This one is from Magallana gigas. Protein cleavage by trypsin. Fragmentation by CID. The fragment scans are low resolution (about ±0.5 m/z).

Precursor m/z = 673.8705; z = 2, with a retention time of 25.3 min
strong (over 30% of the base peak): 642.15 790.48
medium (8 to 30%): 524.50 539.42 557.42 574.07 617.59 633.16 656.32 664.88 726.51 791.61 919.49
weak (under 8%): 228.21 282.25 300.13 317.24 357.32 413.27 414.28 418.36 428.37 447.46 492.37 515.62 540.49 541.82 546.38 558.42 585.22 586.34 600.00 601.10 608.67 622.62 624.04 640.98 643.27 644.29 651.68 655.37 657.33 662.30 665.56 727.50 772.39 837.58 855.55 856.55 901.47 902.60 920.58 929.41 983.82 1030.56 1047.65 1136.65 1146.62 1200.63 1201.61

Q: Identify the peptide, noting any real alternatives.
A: ISVKEPM(ox)QTGIK (prob. 0.99)

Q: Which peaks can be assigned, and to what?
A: b(4) (428.37) | y(9)++ (524.50) | b(5)-H2O (539.42) | b(5)-H2O 13C (540.49) | b(5) (557.42) | b(5) 13C (558.42) | y(10)++ (574.07) | y(11)++ (617.59) | p-H2O++ (664.88) | y(7) (790.48) | y(7) 13C (791.61) | y(8)-H2O (901.47) | y(8)-H2O 13C (902.60) | y(8) (919.49) | y(8) 13C (920.58) | y(9) (1047.65) | b(11) (1200.63) | b(11) 13C (1201.61)

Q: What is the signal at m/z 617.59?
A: Peak m/z 617.59 -> y(11)++: the last 11 residues (SVKEPMQTGIK), charge 2+.

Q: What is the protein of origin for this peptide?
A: ATP synthase subunit alpha (CGI_10024501, K1R6Z7), residues 184 to 195 (not unique: other genes encoding it, 2).

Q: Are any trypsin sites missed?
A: Cleavage was missed after K4, for a total of 1.

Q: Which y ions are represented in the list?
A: y7, y8, y9, y10 and y11.